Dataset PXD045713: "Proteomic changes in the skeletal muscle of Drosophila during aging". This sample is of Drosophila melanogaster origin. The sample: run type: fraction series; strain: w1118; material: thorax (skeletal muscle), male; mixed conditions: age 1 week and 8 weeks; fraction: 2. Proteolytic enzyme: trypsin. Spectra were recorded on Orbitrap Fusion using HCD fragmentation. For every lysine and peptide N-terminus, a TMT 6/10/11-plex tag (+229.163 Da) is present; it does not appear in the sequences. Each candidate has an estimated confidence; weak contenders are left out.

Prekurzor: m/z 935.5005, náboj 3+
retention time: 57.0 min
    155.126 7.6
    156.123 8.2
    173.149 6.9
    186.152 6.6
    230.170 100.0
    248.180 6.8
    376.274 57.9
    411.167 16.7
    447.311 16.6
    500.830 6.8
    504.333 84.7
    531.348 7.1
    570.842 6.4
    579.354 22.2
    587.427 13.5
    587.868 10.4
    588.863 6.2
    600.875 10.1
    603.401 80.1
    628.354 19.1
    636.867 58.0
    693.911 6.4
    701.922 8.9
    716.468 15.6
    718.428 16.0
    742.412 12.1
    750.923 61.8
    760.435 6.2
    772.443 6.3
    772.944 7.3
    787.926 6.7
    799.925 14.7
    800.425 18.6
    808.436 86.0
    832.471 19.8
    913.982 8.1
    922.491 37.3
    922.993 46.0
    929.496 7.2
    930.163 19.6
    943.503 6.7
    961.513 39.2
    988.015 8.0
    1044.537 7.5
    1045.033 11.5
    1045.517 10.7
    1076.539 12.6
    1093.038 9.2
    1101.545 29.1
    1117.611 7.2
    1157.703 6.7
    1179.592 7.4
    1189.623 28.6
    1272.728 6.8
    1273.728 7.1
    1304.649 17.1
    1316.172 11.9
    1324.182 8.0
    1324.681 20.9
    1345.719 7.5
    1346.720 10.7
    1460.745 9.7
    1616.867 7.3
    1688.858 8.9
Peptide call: KEGLRDDLDDIDENDVGAK
Reliability: very high, 99%
Runners-up: none in contention
Chemical formula: C110[13C]12H201N28[15N]3O43
Calculated monoisotopic mass: 2803.4808 Da
Mass error: -0.4 ppm
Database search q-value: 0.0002
Ions assigned: 376.274 [y1 +K], 447.311 [y2 +A], 504.333 [y3 +G], 603.401 [y4 +V], 718.428 [y5 +D], 832.471 [y6 +N], 961.513 [y7 +E], 1076.539 [y8 +D], 1189.623 [y9 +I], 1304.649 [y10 +D], 587.427 [b1 +K], 716.468 [b2 +E], 1157.703 [b6], 579.354 [b6++], 1272.728 [b7 +D], 636.867 [b7++], 750.923 [b9++ +LD], 808.436 [b10++ +D], 922.491 [b12++ +ID], 1101.545 [b15++ +END], 1179.592 [b17++ +VG], 943.503 [y7-H2O], 570.842 [b6-NH3++], 628.354 [b7-NH3++], 742.412 [b9-NH3++], 799.925 [b10-NH3++], 913.982 [b12-NH3++], 1093.038 [b15-NH3++], 929.496 [p-H2O+++], 230.170 [cleaved tag], 800.425 [b10-NH3++ isotope], 922.993 [b12++ isotope], 1273.728 [b7 isotope]